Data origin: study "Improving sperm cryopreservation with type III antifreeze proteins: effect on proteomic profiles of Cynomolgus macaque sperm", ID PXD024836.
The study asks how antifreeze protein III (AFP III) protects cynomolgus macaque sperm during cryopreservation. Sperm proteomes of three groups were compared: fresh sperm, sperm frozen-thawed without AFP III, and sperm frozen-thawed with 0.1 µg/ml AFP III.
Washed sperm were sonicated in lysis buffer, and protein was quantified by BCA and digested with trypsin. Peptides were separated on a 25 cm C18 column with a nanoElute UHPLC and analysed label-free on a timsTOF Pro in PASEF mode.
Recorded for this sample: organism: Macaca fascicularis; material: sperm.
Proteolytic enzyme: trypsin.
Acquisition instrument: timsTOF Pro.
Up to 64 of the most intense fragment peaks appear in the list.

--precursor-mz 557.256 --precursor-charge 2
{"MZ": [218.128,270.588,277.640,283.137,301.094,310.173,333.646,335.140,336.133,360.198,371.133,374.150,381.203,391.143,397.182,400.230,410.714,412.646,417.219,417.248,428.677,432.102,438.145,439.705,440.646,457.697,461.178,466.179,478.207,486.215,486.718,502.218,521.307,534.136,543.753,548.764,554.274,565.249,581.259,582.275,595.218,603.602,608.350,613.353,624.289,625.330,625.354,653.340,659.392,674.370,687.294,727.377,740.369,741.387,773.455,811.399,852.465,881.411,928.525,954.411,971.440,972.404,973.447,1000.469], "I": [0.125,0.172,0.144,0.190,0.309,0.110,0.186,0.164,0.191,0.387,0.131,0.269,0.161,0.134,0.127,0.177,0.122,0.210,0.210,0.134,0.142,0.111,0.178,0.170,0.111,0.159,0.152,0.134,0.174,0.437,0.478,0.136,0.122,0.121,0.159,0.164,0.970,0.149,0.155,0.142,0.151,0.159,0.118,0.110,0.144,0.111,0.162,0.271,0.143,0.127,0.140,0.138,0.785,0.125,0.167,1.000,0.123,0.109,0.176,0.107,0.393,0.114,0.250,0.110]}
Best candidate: AAC[+57.0215]ASVHGANR
Confidence: confident
Modifications: carbamidomethylation on C3
Formula: C43H72N18O15S
Backbone bonds with an ion: 7 of 10
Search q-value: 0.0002
Termini: one end was not made by the enzyme
Order taken from the database: A9-R11
Assigned peaks: 277.640: y5++ | 360.198: y3+ | 374.150: b4+ | 417.219: y4+ | 461.178: b5+ | 486.215: y9++ | 486.718: y9++ iso1 | 554.274: y5+ | 653.340: y6+ | 740.369: y7+ | 811.399: y8+ | 954.411: y9-NH3+ | 971.440: y9+